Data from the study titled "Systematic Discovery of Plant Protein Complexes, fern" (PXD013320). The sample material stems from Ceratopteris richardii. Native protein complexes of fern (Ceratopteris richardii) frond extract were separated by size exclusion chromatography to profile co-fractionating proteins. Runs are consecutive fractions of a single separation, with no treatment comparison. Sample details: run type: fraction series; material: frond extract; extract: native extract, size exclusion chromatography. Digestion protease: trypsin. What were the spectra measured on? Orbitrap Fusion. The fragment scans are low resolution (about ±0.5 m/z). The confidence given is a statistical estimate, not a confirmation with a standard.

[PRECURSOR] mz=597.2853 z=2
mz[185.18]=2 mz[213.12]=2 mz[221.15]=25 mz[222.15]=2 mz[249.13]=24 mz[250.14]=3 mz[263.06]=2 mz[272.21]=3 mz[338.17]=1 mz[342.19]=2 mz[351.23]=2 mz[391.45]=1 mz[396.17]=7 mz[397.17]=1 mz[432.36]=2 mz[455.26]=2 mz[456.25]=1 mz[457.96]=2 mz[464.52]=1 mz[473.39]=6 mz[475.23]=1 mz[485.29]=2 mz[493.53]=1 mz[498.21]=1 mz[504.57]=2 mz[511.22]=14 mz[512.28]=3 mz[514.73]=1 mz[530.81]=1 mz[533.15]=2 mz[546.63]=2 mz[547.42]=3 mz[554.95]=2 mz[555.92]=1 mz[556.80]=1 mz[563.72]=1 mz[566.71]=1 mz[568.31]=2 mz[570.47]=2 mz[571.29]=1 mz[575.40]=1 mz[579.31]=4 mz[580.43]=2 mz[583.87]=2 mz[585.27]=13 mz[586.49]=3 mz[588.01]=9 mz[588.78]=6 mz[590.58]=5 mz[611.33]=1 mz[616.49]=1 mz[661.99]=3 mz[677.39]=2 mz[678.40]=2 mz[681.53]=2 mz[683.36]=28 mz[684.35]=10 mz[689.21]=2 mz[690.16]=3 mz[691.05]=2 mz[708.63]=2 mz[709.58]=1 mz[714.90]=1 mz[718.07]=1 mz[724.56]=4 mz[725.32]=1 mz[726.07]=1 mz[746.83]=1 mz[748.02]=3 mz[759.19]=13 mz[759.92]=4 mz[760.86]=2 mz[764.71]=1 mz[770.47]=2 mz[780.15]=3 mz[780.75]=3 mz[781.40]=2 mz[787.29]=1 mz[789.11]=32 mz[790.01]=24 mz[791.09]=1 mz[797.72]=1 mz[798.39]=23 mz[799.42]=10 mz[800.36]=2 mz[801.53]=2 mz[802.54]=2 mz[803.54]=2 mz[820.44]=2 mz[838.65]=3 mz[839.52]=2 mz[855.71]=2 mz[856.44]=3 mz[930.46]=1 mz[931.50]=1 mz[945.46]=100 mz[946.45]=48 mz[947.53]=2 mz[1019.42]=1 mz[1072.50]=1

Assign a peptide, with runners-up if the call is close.
TFFDPTFYR, 0.99

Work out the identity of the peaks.
* 221.15 = a2
* 249.13 = b2
* 342.19 = y5 2+
* 396.17 = b3
* 397.17 = b3 isotope
* 473.39 = y7 2+
* 511.22 = b4
* 512.28 = b4 isotope
* 588.01 = precursor-H2O 2+
* 683.36 = y5
* 684.35 = y5 isotope
* 781.40 = y6-NH3
* 798.39 = y6
* 799.42 = y6 isotope
* 856.44 = b7
* 945.46 = y7
* 946.45 = y7 isotope

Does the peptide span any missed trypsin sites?
It has none.

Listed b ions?
b2, b3, b4 and b7.

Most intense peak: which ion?
For m/z 945.46, the assignment is y7: the last 7 residues (FDPTFYR), charge 1+.